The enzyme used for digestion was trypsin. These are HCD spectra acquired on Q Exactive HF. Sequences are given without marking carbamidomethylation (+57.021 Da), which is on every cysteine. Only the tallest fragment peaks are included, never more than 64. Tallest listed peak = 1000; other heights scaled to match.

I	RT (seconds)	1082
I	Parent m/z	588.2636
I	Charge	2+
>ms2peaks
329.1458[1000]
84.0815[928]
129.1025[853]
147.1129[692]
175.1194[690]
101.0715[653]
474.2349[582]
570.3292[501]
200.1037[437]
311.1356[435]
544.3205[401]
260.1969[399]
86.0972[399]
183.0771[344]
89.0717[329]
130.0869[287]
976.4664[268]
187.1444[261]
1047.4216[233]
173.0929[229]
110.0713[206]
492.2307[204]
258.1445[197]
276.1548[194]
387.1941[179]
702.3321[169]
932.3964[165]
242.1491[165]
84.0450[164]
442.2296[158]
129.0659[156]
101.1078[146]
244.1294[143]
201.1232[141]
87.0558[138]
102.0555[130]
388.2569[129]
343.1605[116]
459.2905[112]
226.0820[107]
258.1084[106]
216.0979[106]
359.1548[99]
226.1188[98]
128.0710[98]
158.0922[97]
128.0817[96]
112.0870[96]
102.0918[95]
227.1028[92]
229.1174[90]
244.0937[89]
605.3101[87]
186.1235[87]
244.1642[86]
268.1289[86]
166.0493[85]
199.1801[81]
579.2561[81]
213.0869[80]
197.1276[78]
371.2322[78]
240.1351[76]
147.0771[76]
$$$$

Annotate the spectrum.
175.12 -> y1 +R | 387.19 -> y3 +PD | 474.23 -> y4 +S | 702.33 -> y6 +LN[Deamidated] | 932.40 -> y8 +DD | 1047.42 -> y9 +D | 244.13 -> b2 +KD | 359.15 -> b3 +D | 158.09 -> y1-NH3 | 343.16 -> y6-NH3^2 | 226.12 -> b2-H2O | 227.10 -> b2-NH3 | 101.11 -> a1 | 579.26 -> precursor-H2O^2 | 84.08 -> immonium K-NH3 | 86.10 -> immonium L/I | 112.09 -> immonium R-NH3

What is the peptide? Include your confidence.
KDDDLN[Deamidated]SPDR
Probability: 0.98

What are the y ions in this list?
y1, y3, y4, y6, y8 and y9.

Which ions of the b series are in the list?
b2 and b3.